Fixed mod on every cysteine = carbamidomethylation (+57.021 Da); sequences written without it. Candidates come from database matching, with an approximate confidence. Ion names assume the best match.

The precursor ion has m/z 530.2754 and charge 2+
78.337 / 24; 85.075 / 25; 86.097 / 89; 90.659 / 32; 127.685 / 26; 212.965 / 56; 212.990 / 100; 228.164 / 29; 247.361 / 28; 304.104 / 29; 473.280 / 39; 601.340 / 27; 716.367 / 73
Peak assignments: y3 +QK[Acetyl]R = 473.280; y4 +Q = 601.340; y5 +D = 716.367; L/I immonium = 86.097
Top hit: ETLDQQK[Acetyl]R, probability 90%
Modifications: acetylation on K7
Precursor mass error: +0.6 ppm
Bonds covered: 3 of 7

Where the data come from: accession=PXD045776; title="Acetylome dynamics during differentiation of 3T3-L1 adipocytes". The sample derives from Mus musculus. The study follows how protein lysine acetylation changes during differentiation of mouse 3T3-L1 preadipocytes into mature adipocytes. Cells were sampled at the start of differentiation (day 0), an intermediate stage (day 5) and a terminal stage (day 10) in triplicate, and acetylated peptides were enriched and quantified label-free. Recorded for this sample: strain: 3T3-L1; material: differentiating adipocyte cells; extract: acetyl-lysine peptide immunoaffinity enrichment. For digestion, trypsin was used. What were the spectra measured on? Q Exactive HF.